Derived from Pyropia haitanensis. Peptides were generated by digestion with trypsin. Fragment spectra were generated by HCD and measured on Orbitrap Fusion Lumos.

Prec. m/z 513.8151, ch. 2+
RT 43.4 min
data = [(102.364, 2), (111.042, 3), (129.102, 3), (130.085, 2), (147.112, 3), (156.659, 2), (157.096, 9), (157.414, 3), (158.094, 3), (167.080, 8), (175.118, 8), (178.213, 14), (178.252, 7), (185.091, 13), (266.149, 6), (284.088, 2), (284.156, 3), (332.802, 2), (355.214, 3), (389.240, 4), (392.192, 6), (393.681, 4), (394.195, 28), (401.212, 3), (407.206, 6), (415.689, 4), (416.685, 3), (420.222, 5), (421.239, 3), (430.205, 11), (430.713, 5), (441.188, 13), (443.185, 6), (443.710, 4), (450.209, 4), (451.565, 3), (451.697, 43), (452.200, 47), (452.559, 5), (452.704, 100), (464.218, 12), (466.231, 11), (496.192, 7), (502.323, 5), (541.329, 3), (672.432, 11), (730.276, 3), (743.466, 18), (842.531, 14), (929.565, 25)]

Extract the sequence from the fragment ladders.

Precursor m/z 513.8151 at 2+ works out to 1025.616 Da neutral mass.

Stepping through the y ions from the C-terminus, beginning from water plus a proton (19.018):
y1 147.112: +128.094 = K
y3 389.240: +242.128 = a mass that would fit E + L/I, or K + N
y4 502.323: +113.083 = L/I
y6 672.432: +170.109 = a mass that would fit A + V, or G + L/I
y7 743.466: +71.034 = A
y8 842.531: +99.065 = V
y9 929.565: +87.034 = S
Last y ion to MH+: 97.06 = P

b ladder (N-terminus first), start = proton (1.007):
b2 185.091: +184.084 = a mass that would fit P + S
b3 284.156: +99.065 = V

These singly charged ions give only part of the sequence: PSVA<170.109>L<242.128>K. Leu and Ile weigh the same, so both are written L.

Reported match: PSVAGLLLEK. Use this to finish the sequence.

- GL: calculated 170.106, observed 170.109
- LE: calculated 242.127, observed 242.128
The peptide's calculated mass is 1025.612 Da.

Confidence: 0.99
Peak annotations: 147.112 is y1+; 389.240 is y3+; 502.323 is y4+; 672.432 is y6+; 743.466 is y7+; 842.531 is y8+; 929.565 is y9+; 185.091 is b2+; 284.156 is b3+; 129.102 is y1-H2O+; 130.085 is y1-NH3+; 167.080 is b2-H2O+; 266.149 is b3-H2O+; 157.096 is a2+